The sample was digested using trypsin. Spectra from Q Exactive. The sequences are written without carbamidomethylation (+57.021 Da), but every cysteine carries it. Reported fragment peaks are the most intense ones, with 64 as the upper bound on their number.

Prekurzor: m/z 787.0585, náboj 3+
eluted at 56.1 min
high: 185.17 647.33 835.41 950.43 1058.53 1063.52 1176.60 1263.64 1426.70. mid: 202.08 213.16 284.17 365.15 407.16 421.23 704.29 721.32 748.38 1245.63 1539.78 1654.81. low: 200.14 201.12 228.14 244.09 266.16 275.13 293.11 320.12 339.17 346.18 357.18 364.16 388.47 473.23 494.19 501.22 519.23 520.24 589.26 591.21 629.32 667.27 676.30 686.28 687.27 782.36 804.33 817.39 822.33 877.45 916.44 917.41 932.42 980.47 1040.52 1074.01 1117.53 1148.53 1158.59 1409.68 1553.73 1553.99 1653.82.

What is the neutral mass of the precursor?
(m/z − 1.00728) × 3 = 2358.154 Da.

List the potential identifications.
VISNYENLYSLIDSTPEHHK
Posterior probability: 99%
Other candidates: none

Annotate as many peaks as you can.
m/z 1263.64: y11
m/z 950.43: y8
m/z 185.17: a2
m/z 647.33: y5
m/z 1426.70: y12
m/z 1063.52: y9
m/z 835.41: y7
m/z 1176.60: y10
m/z 213.16: b2
m/z 421.23: y3
m/z 202.08: internal-SN
m/z 748.38: y6
m/z 1539.78: y13
m/z 284.17: y2
m/z 365.15: internal-SNY
m/z 407.16: internal-NYE
m/z 1245.63: y11-H2O
m/z 275.13: internal-HH
m/z 629.32: y5-H2O
m/z 1653.82: y14
m/z 501.22: internal-PEHH
m/z 1074.01: y18^2
m/z 266.16: y2-H2O
m/z 293.11: internal-YE
m/z 1409.68: y12-NH3
m/z 201.12: internal-IS
m/z 520.24: internal-YENL
m/z 244.09: internal-EN
m/z 932.42: y8-H2O
m/z 817.39: y7-H2O
m/z 200.14: internal-NL-CO
m/z 494.19: internal-SNYE
m/z 357.18: internal-ENL
m/z 364.16: internal-PEH
m/z 228.14: internal-NL
m/z 916.44: b8-NH3
m/z 339.17: internal-ENL-H2O
m/z 1158.59: y10-H2O

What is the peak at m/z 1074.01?
mz=1074.01; ion=y18^2; description=the last 18 residues (SNYENLYSLIDSTPEHHK), charge 2+